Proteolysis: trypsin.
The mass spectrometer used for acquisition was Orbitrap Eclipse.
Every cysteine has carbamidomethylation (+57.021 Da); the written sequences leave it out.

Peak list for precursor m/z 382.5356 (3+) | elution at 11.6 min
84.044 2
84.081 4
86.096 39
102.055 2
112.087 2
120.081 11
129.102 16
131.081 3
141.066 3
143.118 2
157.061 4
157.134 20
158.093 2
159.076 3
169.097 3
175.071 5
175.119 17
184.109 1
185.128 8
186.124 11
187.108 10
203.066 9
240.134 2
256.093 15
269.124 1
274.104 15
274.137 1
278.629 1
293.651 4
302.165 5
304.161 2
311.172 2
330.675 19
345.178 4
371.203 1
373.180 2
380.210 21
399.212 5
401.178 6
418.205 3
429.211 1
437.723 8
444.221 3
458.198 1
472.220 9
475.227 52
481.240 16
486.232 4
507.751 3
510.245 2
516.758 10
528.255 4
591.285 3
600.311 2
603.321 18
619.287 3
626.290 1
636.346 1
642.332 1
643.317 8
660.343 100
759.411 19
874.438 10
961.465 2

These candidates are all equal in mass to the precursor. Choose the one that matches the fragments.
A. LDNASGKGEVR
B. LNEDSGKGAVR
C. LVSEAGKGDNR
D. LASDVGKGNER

Option D, LASDVGKGNER. Matched b and y ions per candidate: 2 for A, 2 for B, 2 for C and 16 for D.

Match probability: 0.99
Labelled peaks: 84.04 imm. E-H2O, 84.08 imm. K-NH3, 86.10 imm. L/I, 102.06 imm. E, 112.09 imm. R-NH3, 131.08 int. AS-CO, 141.07 int. AS-H2O, 157.13 a2, 158.09 y1-NH3, 159.08 int. AS, 175.07 int. SD-CO, 175.12 y1, 185.13 b2, 186.12 int. GK, 203.07 int. SD, 256.09 int. ASD-H2O, 274.10 int. ASD, 293.65 y5-NH3(2+), 302.17 y5(2+), 304.16 y2, 330.68 y6(2+), 371.20 y7-H2O(2+), 380.21 y7(2+), 401.18 y3-NH3, 418.21 y3, 429.21 y8-NH3(2+), 437.72 y8(2+), 458.20 y4-NH3, 475.23 y4, 481.24 y9(2+), 507.75 y10-H2O(2+), 516.76 y10(2+), 603.32 y5, 642.33 y6-H2O, 643.32 y6-NH3, 660.34 y6, 759.41 y7, 874.44 y8, 961.47 y9